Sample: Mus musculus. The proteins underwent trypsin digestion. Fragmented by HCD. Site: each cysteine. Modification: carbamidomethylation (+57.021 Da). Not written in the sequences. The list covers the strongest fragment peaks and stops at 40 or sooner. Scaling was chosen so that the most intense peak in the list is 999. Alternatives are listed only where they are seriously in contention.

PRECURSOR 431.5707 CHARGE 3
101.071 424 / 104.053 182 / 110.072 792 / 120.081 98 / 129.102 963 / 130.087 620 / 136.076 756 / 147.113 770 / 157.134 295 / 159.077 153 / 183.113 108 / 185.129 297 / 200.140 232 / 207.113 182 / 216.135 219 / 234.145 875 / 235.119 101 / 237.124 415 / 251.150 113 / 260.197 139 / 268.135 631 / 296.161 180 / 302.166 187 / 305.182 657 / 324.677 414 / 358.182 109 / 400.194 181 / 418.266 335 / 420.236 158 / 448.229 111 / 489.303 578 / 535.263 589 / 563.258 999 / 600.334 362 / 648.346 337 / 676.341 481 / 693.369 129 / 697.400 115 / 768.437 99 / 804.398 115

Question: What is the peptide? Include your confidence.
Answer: DARGYLQALASK, 99%

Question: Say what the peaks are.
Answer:
imm Q 101.071
y1-H2O 129.102
y1-NH3 130.087
imm Y 136.076
y1 147.113
int. AL-CO 157.134
a2 159.077
int. AL 185.129
y2-H2O 216.135
y2 234.145
y3 305.182
b4 400.194
y4 418.266
int. ARGY 448.229
y5 489.303
a5 535.263
b5 563.258
y6-NH3 600.334
a6 648.346
b6 676.341
b7 804.398

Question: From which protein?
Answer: Serine/threonine-protein kinase MRCK alpha (Cdc42bpa, Q3UU96), residues 833 to 844; number of other genes with the same peptide: 1.

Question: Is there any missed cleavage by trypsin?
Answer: n = 1; after R3.